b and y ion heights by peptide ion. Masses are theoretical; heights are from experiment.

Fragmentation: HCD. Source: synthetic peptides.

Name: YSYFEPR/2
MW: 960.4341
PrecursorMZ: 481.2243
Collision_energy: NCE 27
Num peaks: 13
175.119 2 y1
251.103 35 b2
272.172 43 y2
274.645 1 y4^2
356.177 14 y5^2
399.693 1 y6^2
401.214 18 y3
414.166 3 b3
548.283 61 y4
561.234 1 b4
690.277 1 b5
711.346 100 y5
798.378 73 y6

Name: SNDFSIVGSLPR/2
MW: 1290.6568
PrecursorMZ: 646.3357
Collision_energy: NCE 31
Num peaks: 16
175.119 3 y1
202.082 27 b2
272.172 20 y2
317.109 64 b3
385.256 7 y3
464.178 7 b4
472.288 11 y4
529.309 89 y5
551.210 7 b5
628.378 100 y6
664.294 2 b6
741.462 46 y7
763.362 1 b7
828.494 91 y8
975.562 33 y9
1090.589 27 y10

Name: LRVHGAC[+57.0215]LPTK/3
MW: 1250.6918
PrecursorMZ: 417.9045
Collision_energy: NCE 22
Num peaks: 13
147.113 33 y1
253.664 100 b4^2
282.174 31 b5^2
317.693 76 b6^2
345.213 27 y3
373.697 21 y7^2
397.708 72 b7^2
442.226 19 y8^2
454.250 78 b8^2
506.320 27 b4
553.300 26 b10^2
618.328 61 y5
746.387 66 y7

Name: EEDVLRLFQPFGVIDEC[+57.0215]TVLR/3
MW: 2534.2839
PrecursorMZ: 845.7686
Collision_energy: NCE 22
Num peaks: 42
175.119 10 y1
259.092 4 b2
288.203 9 y2
374.119 3 b3
387.271 6 y3
473.188 4 b4
488.319 5 y4
501.766 2 b8^2
503.255 17 y8^2
552.790 6 y9^2
565.796 32 b9^2
581.300 8 y10^2
614.322 11 b10^2
648.350 10 y5
687.856 13 b11^2
703.361 100 y12^2
716.367 39 b12^2
742.373 5 b6
765.901 62 b13^2
767.390 15 y13^2
777.392 19 y6
822.443 15 b14^2
855.457 8 b7
879.957 5 b15^2
892.419 66 y7
897.466 4 y15^2
944.478 3 b16^2
975.517 5 y16^2
1002.525 19 b8
1005.503 69 y8
1032.059 5 y17^2
1081.593 3 y18^2
1104.572 12 y9
1124.551 3 b19^2
1130.584 54 b9
1139.107 8 y19^2
1161.593 31 y10
1308.662 6 y11
1374.705 4 b11
1405.714 25 y12
1431.727 5 b12
1530.795 4 b13

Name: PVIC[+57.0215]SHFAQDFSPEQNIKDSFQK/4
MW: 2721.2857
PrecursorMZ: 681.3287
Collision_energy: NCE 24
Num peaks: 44
147.113 10 y1
197.128 67 b2
275.171 3 y2
310.213 11 b3
347.671 15 b6^2
376.701 2 y6^2
421.205 31 b7^2
433.243 2 y7^2
445.230 4 y11^3
456.723 28 b8^2
470.243 2 b4
474.240 2 y12^3
490.264 2 y8^2
509.272 9 y4
520.753 21 b9^2
554.293 10 y9^2
578.266 36 b10^2
604.292 2 y15^3
624.299 9 y5
627.971 2 y16^3
651.800 12 b11^2
667.341 57 y11^2
694.334 13 b6
695.316 22 b12^2
710.857 28 y12^2
722.680 3 y18^3
738.681 4 b19^3
751.691 6 y19^3
752.394 12 y6
784.391 19 y13^2
805.034 19 y20^3
808.364 7 b14^2
841.403 4 b7
841.905 17 y14^2
842.729 100 y21^3
875.752 19 y22^3
905.934 13 y15^2
912.440 4 b8
941.453 15 y16^2
979.521 3 y8
1014.987 3 y17^2
1155.525 2 b10
1333.675 2 y11
1389.626 2 b12

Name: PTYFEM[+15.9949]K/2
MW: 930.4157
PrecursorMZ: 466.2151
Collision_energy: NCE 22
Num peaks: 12
147.113 5 y1
199.108 49 b2
294.148 22 y2
362.171 5 b3
417.689 1 y6^2
423.191 4 y3
509.239 4 b4
570.259 22 y4
638.282 11 b5
733.323 100 y5
785.317 2 b6
834.370 72 y6